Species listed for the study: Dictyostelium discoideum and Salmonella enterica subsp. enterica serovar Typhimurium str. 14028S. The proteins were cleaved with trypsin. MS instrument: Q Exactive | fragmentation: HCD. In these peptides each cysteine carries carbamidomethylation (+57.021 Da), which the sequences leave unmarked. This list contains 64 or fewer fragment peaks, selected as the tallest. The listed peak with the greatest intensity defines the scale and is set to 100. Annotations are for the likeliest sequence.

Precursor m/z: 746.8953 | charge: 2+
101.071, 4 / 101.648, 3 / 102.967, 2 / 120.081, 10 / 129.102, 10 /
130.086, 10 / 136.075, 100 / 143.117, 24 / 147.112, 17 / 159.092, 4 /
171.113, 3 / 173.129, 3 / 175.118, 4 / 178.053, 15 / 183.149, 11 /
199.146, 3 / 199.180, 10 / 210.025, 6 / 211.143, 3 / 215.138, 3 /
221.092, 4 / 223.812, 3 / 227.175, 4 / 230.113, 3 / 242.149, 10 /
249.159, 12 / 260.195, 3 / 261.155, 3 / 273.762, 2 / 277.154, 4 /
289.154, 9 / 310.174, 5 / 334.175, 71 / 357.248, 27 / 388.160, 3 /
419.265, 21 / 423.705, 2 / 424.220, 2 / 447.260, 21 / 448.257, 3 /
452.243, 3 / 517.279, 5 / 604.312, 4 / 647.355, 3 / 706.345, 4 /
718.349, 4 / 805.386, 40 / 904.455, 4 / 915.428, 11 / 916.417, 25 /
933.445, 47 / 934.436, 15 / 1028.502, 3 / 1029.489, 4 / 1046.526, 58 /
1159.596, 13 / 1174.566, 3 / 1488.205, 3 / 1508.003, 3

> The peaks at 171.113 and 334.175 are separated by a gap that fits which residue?
The spacing comes out at 163.062. That corresponds to tyrosine (Y), residue mass 163.063.

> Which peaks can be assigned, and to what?
147.11: y1+ +K, 260.20: y2+ +L, 357.25: y3+ +P, 517.28: y4+ +C, 604.31: y5+ +S, 718.35: y6+ +N, 805.39: y7+ +S, 933.45: y8+ +Q, 1046.53: y9+ +L, 1159.60: y10+ +L, 171.11: b2+ +LG, 334.18: b3+ +Y, 447.26: b4+ +L, 129.10: y1-H2O+, 130.09: y1-NH3+, 915.43: y8-H2O+, 916.42: y8-NH3+, 1028.50: y9-H2O+, 1029.49: y9-NH3+, 143.12: a2+, 419.27: a4+, 183.15: PL-CO internal, 199.18: LL-CO internal, 211.14: PL internal, 221.09: GY internal, 227.18: LL internal, 242.15: LQ internal, 249.16: YL-CO internal, 277.15: YL internal, 101.07: imm. Q, 136.08: imm. Y

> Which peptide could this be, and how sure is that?
LGYLLQSNSCPLK
Conf.: 99%

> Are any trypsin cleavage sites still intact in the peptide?
There are none.

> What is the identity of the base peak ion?
The peak at m/z 136.075 is imm. Y: the immonium ion of tyrosine.

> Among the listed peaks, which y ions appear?
y1, y2, y3, y4, y5, y6, y7, y8, y9 and y10.

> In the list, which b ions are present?
b2, b3 and b4.